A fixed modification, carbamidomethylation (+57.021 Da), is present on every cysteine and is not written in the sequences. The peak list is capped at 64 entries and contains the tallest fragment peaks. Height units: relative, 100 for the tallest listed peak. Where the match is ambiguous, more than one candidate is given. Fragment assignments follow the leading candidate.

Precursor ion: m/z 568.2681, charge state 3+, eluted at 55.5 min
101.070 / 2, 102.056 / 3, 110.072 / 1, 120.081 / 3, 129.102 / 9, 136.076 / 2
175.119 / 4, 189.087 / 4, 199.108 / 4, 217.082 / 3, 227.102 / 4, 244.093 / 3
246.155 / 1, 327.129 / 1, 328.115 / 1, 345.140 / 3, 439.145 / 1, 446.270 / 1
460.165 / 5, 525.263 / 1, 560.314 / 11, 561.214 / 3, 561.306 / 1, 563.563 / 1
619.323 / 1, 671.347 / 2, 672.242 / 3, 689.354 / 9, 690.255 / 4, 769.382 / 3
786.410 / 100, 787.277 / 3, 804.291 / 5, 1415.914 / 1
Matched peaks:
175.119 → y1
246.155 → y2
446.270 → y4
560.314 → y5
689.354 → y6
786.410 → y7
217.082 → b2
345.140 → b3
460.165 → b4
561.214 → b5
690.255 → b6
804.291 → b7
671.347 → y6-18
769.382 → y7-17
327.129 → b3-18
328.115 → b3-17
672.242 → b6-18
787.277 → b7-17
189.087 → a2
199.108 → int PE-28
227.102 → int PE
244.093 → int QD
101.070 → immonium Q
102.056 → immonium E
Proposed sequence: SEQDTENIPENSLAR
Estimated confidence: 0.99
Also possible: nothing close
Calculated monoisotopic mass: 1701.7806 Da; Order not shown by the fragments: S1-E2, S12-L13

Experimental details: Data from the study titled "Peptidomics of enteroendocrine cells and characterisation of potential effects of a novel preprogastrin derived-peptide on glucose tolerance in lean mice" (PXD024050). The sample originates from Mus musculus. Protease digestion: not performed. Mass spectrometer: Q Exactive.